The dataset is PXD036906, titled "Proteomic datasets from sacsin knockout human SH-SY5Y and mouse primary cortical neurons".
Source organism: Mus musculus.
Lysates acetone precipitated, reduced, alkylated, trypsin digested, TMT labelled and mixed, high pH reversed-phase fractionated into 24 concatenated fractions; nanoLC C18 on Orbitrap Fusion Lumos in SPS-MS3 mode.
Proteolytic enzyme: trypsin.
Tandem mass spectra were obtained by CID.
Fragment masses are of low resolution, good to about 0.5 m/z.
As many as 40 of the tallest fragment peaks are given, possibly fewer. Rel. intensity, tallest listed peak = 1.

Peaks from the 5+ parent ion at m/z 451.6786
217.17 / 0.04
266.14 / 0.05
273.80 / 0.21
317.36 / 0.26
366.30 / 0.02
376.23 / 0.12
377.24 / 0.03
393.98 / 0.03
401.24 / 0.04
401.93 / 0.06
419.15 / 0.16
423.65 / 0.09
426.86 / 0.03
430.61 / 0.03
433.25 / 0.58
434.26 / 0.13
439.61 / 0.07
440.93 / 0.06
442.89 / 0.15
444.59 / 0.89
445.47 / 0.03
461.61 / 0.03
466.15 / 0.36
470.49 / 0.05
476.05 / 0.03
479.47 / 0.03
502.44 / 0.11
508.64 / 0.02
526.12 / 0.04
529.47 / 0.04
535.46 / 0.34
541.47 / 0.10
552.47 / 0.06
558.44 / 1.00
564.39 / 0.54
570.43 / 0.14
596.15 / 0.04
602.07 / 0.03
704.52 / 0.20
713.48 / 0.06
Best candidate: (tmt)-K(tmt)VDPPTTVEPVSLGK(tmt) 0.99
Modifications: a TMT 6/10/11-plex tag on the N-terminus, a TMT 6/10/11-plex tag on K1 and a TMT 6/10/11-plex tag on K15; Theoretical neutral mass: 2253.3553 Da; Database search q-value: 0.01; From protein: G protein-regulated inducer of neurite outgrowth 1 (Gprin1, Q3UNH4); Protein positions: 601-615; Organism: Mus musculus; Residues whose order the peaks leave open: K1-E9, P10-V11
Fragment ions:
376.23	y(1)
433.25	y(2)
273.80	y(3)++
317.36	y(4)++
713.48	b(9)++
704.52	b(9)-H2O++
377.24	y(1) iso1
434.26	y(2) iso1